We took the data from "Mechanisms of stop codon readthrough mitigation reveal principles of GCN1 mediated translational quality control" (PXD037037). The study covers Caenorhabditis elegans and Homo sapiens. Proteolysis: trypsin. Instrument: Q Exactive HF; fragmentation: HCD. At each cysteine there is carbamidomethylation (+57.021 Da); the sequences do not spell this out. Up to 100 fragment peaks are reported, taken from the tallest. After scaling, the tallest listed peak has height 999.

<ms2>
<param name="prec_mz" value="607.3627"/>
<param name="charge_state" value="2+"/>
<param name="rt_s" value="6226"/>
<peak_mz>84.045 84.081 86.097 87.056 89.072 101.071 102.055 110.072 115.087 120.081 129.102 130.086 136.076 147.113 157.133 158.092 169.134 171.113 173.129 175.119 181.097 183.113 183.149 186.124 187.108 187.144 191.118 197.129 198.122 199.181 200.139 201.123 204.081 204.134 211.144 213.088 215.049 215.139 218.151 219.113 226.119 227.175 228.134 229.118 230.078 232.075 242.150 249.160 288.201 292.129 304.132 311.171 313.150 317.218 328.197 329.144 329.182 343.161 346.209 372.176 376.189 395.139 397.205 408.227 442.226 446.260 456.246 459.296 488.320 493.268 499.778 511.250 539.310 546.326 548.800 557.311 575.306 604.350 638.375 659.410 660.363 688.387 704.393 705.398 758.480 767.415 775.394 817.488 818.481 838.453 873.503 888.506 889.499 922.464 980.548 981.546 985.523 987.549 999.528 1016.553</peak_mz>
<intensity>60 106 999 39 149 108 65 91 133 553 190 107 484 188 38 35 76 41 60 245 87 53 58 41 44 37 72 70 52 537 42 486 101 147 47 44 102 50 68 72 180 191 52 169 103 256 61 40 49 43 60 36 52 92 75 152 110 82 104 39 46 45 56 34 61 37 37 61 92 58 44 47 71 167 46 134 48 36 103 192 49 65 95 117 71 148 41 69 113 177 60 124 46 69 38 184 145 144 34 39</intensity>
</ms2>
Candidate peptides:
1. ILNDVISIQAK (confident)
Modifications: none; Formula: C54H96N14O17; Intensity explained: 39%; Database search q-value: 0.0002; Protein match: protein-histidine N-methyltransferase (set-27, Q9BL48); Species: Caenorhabditis elegans; Measured neutral mass: 1212.711 Da; Stretches of unproven order: none
Peak assignments: 147.11 [y1] | 218.15 [y2] | 346.21 [y3] | 459.30 [y4] | 546.33 [y5] | 659.41 [y6] | 758.48 [y7] | 873.50 [y8] | 987.55 [y9] | 227.18 [b2] | 456.25 [b4] | 129.10 [y1-H2O] | 130.09 [y1-NH3] | 200.14 [y2-H2O] | 201.12 [y2-NH3] | 328.20 [y3-H2O] | 329.18 [y3-NH3] | 199.18 [a2] | 329.14 [int NDV] | 343.16 [int LND] | 84.05 [Q-NH3 immonium] | 84.08 [K-NH3 immonium] | 86.10 [L/I immonium] | 87.06 [N immonium] | 101.07 [Q immonium]
Another precursor seems to contribute: DIFAEVNHIR/2 at m/z 607.32, with 175.12 [y1] | 229.12 [b2] | 288.20 [y2] | 376.19 [b3] | 539.31 [y4] | 638.38 [y5] | 767.42 [y6] | 838.45 [y7] | 985.52 [y8]